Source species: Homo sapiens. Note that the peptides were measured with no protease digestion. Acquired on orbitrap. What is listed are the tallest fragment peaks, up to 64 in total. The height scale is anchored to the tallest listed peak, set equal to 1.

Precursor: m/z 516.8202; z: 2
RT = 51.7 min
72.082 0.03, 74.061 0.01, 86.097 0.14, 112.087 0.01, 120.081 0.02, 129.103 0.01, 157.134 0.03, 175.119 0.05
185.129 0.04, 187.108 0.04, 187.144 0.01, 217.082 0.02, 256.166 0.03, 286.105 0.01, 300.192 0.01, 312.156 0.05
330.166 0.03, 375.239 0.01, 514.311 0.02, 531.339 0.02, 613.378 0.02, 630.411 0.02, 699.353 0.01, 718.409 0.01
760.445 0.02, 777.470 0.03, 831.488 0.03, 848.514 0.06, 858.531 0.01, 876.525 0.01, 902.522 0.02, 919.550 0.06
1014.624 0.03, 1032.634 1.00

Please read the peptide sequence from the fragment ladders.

The precursor ion at m/z 516.8202 carries charge 2+, so its neutral mass is 1031.626 Da.

y series, read from the C-terminus, beginning at water plus a proton (19.018):
y1 175.119: +156.101 = R
y 531.339: +356.220 = an unassigned stretch
y 630.411: +99.072 = V
y 777.470: +147.059 = F
y 848.514: +71.044 = A
y 919.550: +71.036 = A
Delta mass, final y ion to intact peptide (MH+): 113.08 = L/I

The b ions, taken from the N-terminus, build up from a proton (1.007):
b2 185.129: +184.122 = a gap (could be A + L/I, in either order)
b3 256.166: +71.037 = A
b 858.531: +602.365 = an unassigned stretch
Beyond the last b ion, up to the whole peptide (MH+, less water): 156.09 = R

Combined: LAAFV<gap 356.220>R. These steps give only the mass of each gap. Leu and Ile weigh the same, so both are written L.

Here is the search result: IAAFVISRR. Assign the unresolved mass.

ISR accounts for the 356.220 gap (calc. 356.217).
Whole peptide: calculated 1031.624 Da, measured 1031.626.

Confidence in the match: 0.99
Assignments: [(72.082, "imm. V"), (86.097, "imm. L/I"), (112.087, "imm. R-NH3"), (120.081, "imm. F"), (157.134, "a2"), (175.119, "y1"), (185.129, "b2"), (256.166, "b3"), (300.192, "internal VIS"), (514.311, "y4-NH3"), (531.339, "y4"), (613.378, "y5-NH3"), (630.411, "y5"), (760.445, "y6-NH3"), (777.470, "y6"), (831.488, "y7-NH3"), (848.514, "y7"), (858.531, "b8"), (902.522, "y8-NH3"), (919.550, "y8"), (1032.634, "precursor")]